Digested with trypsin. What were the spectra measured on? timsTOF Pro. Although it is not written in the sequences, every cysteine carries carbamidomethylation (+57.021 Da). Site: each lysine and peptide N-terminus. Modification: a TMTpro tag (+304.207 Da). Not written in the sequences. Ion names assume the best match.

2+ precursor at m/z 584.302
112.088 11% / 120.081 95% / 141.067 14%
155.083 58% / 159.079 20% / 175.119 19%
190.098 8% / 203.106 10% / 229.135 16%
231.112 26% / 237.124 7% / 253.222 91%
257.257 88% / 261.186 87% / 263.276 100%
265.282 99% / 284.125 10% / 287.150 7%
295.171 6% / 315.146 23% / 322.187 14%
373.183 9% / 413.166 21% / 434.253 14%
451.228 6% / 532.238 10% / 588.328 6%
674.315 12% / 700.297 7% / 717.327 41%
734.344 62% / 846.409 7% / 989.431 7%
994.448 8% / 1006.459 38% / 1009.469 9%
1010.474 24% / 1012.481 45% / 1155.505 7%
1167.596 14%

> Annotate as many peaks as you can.
| m/z | ion |
|---|---|
| 175.119 | y1 +R |
| 322.187 | y2 +F |
| 451.228 | y3 +E |
| 734.344 | y6 +PGE |
| 434.253 | b1 +E |
| 588.328 | b3 +PG |
| 846.409 | b5 +EE |
| 717.327 | y6-NH3 |
| 1167.596 | p |
| 284.125 | int(PGE) |
| 413.166 | int(PGEE) |
| 112.088 | imm. R-NH3 |
| 120.081 | imm. F |

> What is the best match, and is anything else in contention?
#1 EPGEEFR (98%)

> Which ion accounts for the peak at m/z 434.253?
m/z 434.253 represents b1, namely the first residue (E), charge 1+.

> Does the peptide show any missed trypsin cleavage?
There are none.

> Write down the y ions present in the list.
y1, y2, y3 and y6.

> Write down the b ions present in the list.
b1, b3 and b5.